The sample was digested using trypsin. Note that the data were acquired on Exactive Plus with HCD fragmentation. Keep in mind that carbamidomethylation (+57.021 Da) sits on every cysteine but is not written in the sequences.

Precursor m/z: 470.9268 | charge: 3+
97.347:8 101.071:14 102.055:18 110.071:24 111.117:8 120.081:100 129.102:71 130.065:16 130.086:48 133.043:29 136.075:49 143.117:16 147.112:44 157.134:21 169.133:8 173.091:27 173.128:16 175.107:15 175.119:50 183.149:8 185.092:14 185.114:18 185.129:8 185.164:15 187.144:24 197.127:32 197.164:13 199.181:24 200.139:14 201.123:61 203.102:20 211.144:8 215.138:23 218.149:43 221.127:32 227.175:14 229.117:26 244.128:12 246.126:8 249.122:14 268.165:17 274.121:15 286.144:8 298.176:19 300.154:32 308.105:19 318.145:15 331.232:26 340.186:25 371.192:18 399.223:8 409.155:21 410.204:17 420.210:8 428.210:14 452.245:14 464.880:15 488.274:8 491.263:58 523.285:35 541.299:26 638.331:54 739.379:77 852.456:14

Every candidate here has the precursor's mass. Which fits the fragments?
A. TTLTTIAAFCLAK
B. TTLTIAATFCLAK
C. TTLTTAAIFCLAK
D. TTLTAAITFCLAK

D. Matched ions (b and y): 6 for A, 7 for B, 6 for C and 9 for D.

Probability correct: 0.99
Fragment ions: 120.08 = imm. F, 129.10 = y1-H2O, 130.09 = y1-NH3, 133.04 = imm. C(cam), 147.11 = y1, 157.13 = int. AI-CO, 173.09 = int. TA, 175.11 = a2, 185.09 = b2-H2O, 185.13 = int. AI, 187.14 = int. TL-CO, 197.13 = int. TL-H2O, 200.14 = y2-H2O, 201.12 = y2-NH3, 203.10 = b2, 215.14 = int. TL, 218.15 = y2, 221.13 = int. TF-CO, 244.13 = int. TAA, 246.13 = int. CL-CO, 249.12 = int. TF, 274.12 = int. CL, 298.18 = b3-H2O, 308.11 = int. FC, 331.23 = y3, 399.22 = b4-H2O, 409.16 = int. TFC, 488.27 = b5, 491.26 = y4, 541.30 = b6-H2O, 638.33 = y5, 739.38 = y6, 852.46 = y7